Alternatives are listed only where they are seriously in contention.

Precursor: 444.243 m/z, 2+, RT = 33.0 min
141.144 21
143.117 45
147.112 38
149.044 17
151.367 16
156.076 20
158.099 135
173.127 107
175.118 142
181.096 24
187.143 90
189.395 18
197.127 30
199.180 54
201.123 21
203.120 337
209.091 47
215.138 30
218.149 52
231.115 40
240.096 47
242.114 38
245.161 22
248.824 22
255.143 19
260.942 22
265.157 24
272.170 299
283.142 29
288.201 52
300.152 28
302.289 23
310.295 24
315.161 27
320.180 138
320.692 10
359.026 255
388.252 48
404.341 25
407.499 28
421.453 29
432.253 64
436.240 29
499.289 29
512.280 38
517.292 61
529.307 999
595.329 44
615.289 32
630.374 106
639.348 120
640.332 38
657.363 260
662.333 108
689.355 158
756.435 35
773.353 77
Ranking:
1) MVQPGSIR | 0.99
PTMs: none
Elemental formula: C37H66N12O11S
Monoisotopic mass: 886.4695 Da
Bond coverage: 6 of 7
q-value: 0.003
Source protein: Alpha,alpha-trehalose-phosphate synthase [UDP-forming] 5 (TPS5, O23617)
Location: 602-609
Peptide ends: one end was not made by the enzyme
Marked peaks: 173.127 int SI-CO, 175.118 y1, 201.123 int SI, 203.120 a2, 231.115 b2, 242.114 int PGS, 265.157 y5^2, 288.201 y2, 320.180 y6-H2O^2, 432.253 y4, 512.280 y5-NH3, 529.307 y5, 639.348 y6-H2O, 640.332 y6-NH3, 657.363 y6, 756.435 y7

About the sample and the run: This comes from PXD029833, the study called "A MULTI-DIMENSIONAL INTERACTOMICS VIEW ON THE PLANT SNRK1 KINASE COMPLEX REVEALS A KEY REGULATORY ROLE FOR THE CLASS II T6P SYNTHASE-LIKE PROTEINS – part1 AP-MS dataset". Taxonomy: Arabidopsis thaliana. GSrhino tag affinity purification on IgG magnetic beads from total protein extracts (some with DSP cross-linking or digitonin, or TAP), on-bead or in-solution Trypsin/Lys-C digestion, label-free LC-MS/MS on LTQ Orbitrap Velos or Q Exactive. Enzyme used for proteolysis: trypsin.